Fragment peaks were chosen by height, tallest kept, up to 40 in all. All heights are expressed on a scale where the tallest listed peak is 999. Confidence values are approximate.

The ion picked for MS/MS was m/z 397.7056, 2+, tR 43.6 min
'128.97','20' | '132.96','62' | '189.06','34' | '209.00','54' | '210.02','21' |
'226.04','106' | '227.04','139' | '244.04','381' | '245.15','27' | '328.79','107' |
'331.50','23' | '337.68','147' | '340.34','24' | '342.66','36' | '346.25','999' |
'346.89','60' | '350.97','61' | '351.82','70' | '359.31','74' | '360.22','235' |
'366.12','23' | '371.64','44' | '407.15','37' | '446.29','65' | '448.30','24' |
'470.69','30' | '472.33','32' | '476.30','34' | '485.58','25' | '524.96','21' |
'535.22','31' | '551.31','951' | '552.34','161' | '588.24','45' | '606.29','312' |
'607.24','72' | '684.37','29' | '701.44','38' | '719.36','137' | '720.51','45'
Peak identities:
189.06 → y2
551.31 → y5
244.04 → b2
407.15 → b3
535.22 → b4
606.29 → b5
719.36 → b6
360.22 → b6++
226.04 → b2-H2O
227.04 → b2-NH3
588.24 → b5-H2O
701.44 → b6-H2O
552.34 → y5 13C
607.24 → b5 13C
720.51 → b6 13C
Interpretation: DQYKAIG
Confidence: 99%
Error: -0.5 ppm
Matched intensity: 56%
Source protein: NAD-dependent malic enzyme (mae2, P40375)
Organism: Schizosaccharomyces pombe
Residues the ladder does not order: D1-Q2

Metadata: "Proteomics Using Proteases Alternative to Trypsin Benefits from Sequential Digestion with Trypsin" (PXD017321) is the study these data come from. Material from Schizosaccharomyces pombe OY26 was analysed. Experimental condition: strain: oy26; material: whole cell lysate; extract: in-gel digest with AspN. For digestion, Asp-N was used. MS2 spectra: CID, acquired on LTQ Orbitrap Elite. Fragment m/z values are accurate only to about 0.5.